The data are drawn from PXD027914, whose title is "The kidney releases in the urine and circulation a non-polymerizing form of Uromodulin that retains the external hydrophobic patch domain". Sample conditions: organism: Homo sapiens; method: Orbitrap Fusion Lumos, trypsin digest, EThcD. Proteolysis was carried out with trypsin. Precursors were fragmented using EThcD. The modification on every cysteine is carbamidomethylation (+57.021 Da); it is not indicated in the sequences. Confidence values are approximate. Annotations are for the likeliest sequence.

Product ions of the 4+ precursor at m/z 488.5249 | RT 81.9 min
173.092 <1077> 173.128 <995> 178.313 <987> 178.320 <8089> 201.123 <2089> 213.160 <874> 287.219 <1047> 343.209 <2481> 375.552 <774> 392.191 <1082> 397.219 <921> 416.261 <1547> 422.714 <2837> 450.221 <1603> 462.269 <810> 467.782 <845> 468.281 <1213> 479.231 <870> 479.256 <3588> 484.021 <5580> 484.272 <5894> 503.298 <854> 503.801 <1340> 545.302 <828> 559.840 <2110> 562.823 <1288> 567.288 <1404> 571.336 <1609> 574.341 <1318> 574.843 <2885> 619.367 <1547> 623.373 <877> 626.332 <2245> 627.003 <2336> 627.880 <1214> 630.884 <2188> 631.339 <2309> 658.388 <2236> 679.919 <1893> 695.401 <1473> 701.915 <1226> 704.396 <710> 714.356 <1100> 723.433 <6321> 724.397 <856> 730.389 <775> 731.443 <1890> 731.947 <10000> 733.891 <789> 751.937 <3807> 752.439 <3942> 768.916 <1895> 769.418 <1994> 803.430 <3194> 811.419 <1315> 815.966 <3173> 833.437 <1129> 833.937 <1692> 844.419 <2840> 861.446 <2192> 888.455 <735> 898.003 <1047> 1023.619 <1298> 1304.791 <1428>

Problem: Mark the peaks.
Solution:
484.272 precursor-17^4
484.021 precursor-18^4
752.439 c12^2 M+1
751.937 c12^2
815.966 c13^2
658.388 c5
769.418 z12^2 M+1
768.916 z12^2
833.937 z13^2 M+1
571.336 c9^2
450.221 z3
416.261 c3
619.367 b10^2
567.288 y4
811.419 z6
562.823 b9^2
627.880 c10^2
833.437 z13^2
714.356 y5
287.219 c2
545.302 c4
462.269 b11^3
375.552 b9^3
704.396 z11^2

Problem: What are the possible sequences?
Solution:
1) RLEEIKNIQLFTQYR [99%]